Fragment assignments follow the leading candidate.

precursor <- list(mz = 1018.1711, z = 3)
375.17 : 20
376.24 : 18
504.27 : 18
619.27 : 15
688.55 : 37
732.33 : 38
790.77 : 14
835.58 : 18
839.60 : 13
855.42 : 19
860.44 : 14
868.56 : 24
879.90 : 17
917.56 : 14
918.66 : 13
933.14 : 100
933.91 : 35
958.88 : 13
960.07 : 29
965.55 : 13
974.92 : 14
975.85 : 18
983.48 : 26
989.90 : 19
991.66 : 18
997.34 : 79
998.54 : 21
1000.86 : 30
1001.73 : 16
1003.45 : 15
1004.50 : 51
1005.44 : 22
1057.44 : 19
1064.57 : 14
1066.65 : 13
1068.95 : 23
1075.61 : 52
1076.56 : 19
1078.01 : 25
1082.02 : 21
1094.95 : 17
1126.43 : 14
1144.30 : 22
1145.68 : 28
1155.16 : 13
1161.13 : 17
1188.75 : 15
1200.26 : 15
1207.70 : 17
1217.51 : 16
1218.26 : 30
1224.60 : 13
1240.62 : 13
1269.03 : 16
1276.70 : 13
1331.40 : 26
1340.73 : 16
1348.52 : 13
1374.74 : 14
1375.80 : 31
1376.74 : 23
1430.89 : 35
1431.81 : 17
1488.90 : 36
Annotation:
375.17,y3
504.27,y4
619.27,y5
688.55,b11++
732.33,y6
839.60,y15++
860.44,y7
917.56,y8
933.14,b15++
989.90,b16++
1004.50,y9
1005.44,y9 13C
1068.95,b18++
1075.61,y10
1076.56,y10 13C
1145.68,b9
1161.13,b20++
1188.75,y11
1276.70,b10
1375.80,b11
1430.89,b25-H2O++
1488.90,b12
Potential peptides:
- (tmt)-ASTLDEIADMVLDNM(ox)IASGQLDESIR: 0.98
Elemental formula: C124[13C]4H215N32[15N]O48S2 | Error: -0.9 ppm | Bonds covered: 13 of 25 | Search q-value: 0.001 | Taxon: Homo sapiens

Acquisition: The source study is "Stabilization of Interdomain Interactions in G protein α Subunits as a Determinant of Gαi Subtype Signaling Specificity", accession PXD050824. Taxon: Homo sapiens. Digestion enzyme: trypsin. The fragmentation method was CID, and the measurements were made on Orbitrap Fusion. Fragment masses are of low resolution, good to about 0.5 m/z.